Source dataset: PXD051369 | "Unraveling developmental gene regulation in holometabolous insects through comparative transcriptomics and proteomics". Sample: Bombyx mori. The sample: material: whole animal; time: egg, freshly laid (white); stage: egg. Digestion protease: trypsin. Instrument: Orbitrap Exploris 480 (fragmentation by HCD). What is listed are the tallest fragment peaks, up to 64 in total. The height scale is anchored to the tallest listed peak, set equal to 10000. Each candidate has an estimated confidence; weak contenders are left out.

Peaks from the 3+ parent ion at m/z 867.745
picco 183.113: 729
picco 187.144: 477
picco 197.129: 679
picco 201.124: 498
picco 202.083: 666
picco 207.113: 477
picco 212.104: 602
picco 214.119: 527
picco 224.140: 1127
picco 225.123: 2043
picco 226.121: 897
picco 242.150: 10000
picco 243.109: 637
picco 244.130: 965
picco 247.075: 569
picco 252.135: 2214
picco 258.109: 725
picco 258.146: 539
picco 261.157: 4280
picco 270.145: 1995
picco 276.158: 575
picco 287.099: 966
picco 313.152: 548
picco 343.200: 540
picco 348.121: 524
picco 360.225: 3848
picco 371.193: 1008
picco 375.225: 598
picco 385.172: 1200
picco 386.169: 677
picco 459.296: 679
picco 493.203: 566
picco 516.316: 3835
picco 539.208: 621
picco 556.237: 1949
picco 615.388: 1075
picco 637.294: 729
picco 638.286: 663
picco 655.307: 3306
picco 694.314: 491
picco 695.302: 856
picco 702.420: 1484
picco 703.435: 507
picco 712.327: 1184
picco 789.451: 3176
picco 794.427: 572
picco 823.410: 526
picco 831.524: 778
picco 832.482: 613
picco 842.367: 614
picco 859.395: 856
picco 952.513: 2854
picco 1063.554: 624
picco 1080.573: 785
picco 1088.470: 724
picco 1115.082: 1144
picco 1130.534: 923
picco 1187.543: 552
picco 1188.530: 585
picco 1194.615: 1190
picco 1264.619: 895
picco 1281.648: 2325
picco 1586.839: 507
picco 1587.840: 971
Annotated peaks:
261.157: y2 +NK
360.225: y3 +V
459.296: y4 +V
516.316: y5 +G
615.388: y6 +V
702.420: y7 +S
789.451: y8 +S
952.513: y9 +Y
1080.573: y10 +Q
1194.615: y11 +N
1281.648: y12 +S
386.169: b3 +[Carbamyl]-NID
244.130: y2-17
343.200: y3-17
1063.554: y10-17
1264.619: y12-17
638.286: b6-18
287.099: internal-DGN
348.121: internal-MDT
493.203: internal-SNQY
ID: [Carbamyl]-NIDGNVGFMDTLSNQYSSVGVVNK
Certainty: 0.85
Mods: carbamylation on the N-terminus
Theoretical neutral mass: 2600.2177 Da
Observed mass: 2600.213 Da
Residues whose order the peaks leave open: N1-D3, G4-L12, N23-K24